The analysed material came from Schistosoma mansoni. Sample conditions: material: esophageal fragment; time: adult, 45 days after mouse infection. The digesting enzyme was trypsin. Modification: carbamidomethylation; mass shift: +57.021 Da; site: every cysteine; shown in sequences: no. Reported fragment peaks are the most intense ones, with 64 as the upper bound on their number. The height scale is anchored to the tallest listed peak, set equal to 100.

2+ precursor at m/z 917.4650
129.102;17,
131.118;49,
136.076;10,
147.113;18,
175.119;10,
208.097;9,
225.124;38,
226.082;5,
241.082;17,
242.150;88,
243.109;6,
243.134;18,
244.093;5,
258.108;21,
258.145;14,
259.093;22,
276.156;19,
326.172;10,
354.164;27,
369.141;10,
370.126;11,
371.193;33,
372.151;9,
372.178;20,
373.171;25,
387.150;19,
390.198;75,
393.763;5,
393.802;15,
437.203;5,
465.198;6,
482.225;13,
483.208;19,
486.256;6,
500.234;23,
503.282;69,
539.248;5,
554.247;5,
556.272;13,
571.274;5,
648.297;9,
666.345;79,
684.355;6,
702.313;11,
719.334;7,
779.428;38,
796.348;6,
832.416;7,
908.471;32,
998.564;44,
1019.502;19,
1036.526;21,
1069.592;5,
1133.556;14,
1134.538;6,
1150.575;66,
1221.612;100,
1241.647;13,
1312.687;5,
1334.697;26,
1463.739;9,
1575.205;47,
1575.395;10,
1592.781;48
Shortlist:
1. LQEELANQELYINEK	0.99
Mods: none | Calculated mass: 1832.9156 Da | Precursor mass error: -0.1 ppm | Bond coverage: 13 of 14 | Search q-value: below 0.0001 | Residues whose order the peaks leave open: L1-Q2
Ions assigned:
ion	m/z
y10+	1221.612
b2+	242.150
y5+	666.345
y3+	390.198
y4+	503.282
y9+	1150.575
y13+	1592.781
b2-NH3+	225.124
y6+	779.428
b3+	371.193
y7+	908.471
b3-NH3+	354.164
y11+	1334.697
y3-NH3+	373.171
b4+	500.234
int. EE	259.093
y8+	1036.526
int. QE	258.108
int. EEL	372.178
int. QEE	387.150
y8-NH3+	1019.502
y2+	276.156
b4-NH3+	483.208
y1+	147.113
int. EL	243.134
int. EE-H2O	241.082
y1-H2O+	129.102
y2-H2O+	258.145
y9-NH3+	1133.556
b4-H2O+	482.225
int. QEE-H2O	369.141
imm Y	136.076
y12+	1463.739
int. NQE	372.151
int. NQ	243.109
y4-NH3+	486.256
b6+	684.355
int. NE	244.093
int. NE-H2O	226.082